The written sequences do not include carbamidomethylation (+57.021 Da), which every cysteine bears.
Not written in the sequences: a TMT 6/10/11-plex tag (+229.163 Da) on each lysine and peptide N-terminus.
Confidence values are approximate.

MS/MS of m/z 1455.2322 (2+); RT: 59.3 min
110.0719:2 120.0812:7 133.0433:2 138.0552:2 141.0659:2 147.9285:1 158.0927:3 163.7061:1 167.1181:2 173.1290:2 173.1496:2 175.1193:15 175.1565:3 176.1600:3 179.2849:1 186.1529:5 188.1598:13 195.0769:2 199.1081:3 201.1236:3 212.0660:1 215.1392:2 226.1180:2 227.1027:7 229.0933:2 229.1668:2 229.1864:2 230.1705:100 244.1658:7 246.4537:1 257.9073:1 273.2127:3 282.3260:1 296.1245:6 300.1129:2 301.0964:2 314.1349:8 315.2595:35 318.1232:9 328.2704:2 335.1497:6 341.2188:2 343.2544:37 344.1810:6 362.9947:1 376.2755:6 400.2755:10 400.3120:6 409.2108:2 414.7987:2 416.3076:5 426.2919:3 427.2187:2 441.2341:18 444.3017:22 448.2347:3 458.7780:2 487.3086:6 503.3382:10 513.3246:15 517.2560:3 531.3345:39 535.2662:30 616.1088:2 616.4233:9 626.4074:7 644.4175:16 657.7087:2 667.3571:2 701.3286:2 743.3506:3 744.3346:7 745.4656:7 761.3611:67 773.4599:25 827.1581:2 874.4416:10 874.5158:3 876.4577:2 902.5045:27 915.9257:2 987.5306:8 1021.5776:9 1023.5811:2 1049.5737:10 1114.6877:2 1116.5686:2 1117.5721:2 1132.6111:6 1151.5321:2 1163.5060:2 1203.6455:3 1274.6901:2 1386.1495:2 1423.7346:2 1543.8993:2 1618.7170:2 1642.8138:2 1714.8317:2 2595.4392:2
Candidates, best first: {"LTSLEEFM(+15.99)AANNNLELIPESLCR": "high, 99%"}
Modifications: oxidation on M8 | Chemical formula: C122[13C]4H206N31[15N]O42S2 | Mass error: -0.5 ppm | Explained intensity: 78% | Bond coverage: 16 of 22 | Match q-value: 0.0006 | Protein: Protein flightless-1 homolog (Flii, Q9JJ28) | Position in protein: 316-338
Peak labels: y1 = 175.1193, y2 = 335.1497, y3 = 448.2347, y4 = 535.2662, y6 = 761.3611, y7 = 874.4416, y8 = 987.5306, y9 = 1116.5686, y14 = 1642.8138, b1 = 343.2544, b2 = 444.3017, b3 = 531.3345, b4 = 644.4175, b5 = 773.4599, b6 = 902.5045, b7 = 1049.5737, y1-NH3 = 158.0927, y2-NH3 = 318.1232, y4-H2O = 517.2560, y6-H2O = 743.3506, y6-NH3 = 744.3346, b2-H2O = 426.2919, b3-H2O = 513.3246, b4-H2O = 626.4074, b8-CH4SO = 1132.6111, b9-CH4SO = 1203.6455, b10-CH4SO = 1274.6901, a1 = 315.2595, a2 = 416.3076, a3 = 503.3382, a4 = 616.4233, a5 = 745.4656, a7 = 1021.5776, internal SL-CO = 173.1290, internal PE-CO = 199.1081, internal SL = 201.1236, internal PE = 227.1027, internal NN = 229.0933, internal PES-H2O = 296.1245, internal PES = 314.1349, internal IPES = 427.2187, Imm-F = 120.0812, Imm-C(cam) = 133.0433, intact tag = 230.1705, y9 M+1 = 1117.5721

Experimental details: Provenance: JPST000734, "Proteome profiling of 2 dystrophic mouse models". The sample material stems from Mus musculus. The digesting enzyme was trypsin. Mass spectrometer Q Exactive, fragmentation HCD.